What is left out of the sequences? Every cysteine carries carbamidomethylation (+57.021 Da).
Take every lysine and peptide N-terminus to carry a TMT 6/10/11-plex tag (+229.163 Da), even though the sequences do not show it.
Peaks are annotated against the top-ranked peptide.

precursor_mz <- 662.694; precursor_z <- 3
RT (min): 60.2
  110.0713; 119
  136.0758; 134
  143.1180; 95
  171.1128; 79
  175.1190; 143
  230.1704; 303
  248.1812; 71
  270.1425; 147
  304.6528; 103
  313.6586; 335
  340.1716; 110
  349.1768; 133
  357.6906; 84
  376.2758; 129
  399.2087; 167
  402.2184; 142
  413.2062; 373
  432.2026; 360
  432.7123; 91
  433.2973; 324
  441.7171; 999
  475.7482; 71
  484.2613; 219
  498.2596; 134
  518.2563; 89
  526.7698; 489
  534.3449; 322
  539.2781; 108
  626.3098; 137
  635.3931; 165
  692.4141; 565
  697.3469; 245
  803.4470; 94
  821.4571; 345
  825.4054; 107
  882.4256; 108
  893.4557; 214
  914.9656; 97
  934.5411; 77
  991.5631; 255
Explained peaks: {"imm. H": 110.07, "GL-CO internal": 143.12, "GL internal": 171.11, "tag ion": 230.17, "b3^2": 270.14, "b4-H2O^2": 304.65, "b4^2": 313.66, "b5-H2O^2": 340.17, "b5^2": 349.18, "y1": 376.28, "b2": 402.22, "b6^2": 413.21, "b7-H2O^2": 432.71, "y2": 433.30, "b7^2": 441.72, "b8^2": 498.26, "b9-NH3^2": 518.26, "b9^2": 526.77, "y3": 534.34, "b3": 539.28, "b4": 626.31, "y4": 635.39, "y5": 692.41, "b5": 697.35, "y6-H2O": 803.45, "y6": 821.46, "b6": 825.41, "b7": 882.43, "y7": 934.54, "y8": 991.56}
Assignment: GDHSAQGLGLEGTTGK
Chance of being right: 99%
Theoretical neutral mass: 1985.0584 Da | Intensity explained: 81% | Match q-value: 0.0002 | Stretches of unproven order: G1-D2

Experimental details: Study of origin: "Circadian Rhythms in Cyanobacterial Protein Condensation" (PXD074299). The sample was taken from Synechococcus elongatus PCC 7942 = FACHB-805. Sample conditions: strain: PCC 7942; time: dawn; extract: soluble supernatant fraction. Proteolysis: trypsin. Instrument: Orbitrap Fusion Lumos (fragmentation by HCD).